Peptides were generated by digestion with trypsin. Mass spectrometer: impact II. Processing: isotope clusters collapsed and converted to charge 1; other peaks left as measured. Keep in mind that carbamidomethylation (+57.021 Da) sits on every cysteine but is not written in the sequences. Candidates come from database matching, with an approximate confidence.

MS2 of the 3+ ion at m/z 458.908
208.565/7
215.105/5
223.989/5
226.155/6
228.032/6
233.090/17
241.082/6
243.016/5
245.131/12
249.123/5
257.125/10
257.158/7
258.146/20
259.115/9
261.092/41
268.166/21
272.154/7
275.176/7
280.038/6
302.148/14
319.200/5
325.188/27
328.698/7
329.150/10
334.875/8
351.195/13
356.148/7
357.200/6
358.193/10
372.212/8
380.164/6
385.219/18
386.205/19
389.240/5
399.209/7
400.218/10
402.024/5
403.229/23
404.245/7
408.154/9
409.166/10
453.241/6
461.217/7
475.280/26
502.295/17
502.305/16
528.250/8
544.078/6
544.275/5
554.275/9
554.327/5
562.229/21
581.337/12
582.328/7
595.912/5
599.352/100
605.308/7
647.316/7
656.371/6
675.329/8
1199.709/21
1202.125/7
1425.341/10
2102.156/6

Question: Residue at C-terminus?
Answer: Lysine, i.e. K.

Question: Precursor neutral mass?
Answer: 1373.702 Da, found by subtracting 1.00728 from the m/z and multiplying the difference by 3.

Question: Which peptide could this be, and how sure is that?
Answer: MEFPGLTPVQQK (99%)

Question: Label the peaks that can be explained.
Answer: 599.352: y5, 261.092: b2, 325.188: internal-PVQ, 475.280: y9-H2O(2+), 403.229: y3, 562.229: b5, 268.166: internal-PGL, 258.146: y2-NH3, 386.205: y3-NH3, 385.219: y3-H2O, 502.295: y4, 302.148: internal-FPG, 257.125: internal-QQ, 408.154: b3, 372.212: y10(3+), 675.329: b6, 275.176: y2, 582.328: y5-NH3, 380.164: a3, 453.241: precursor-NH3(3+)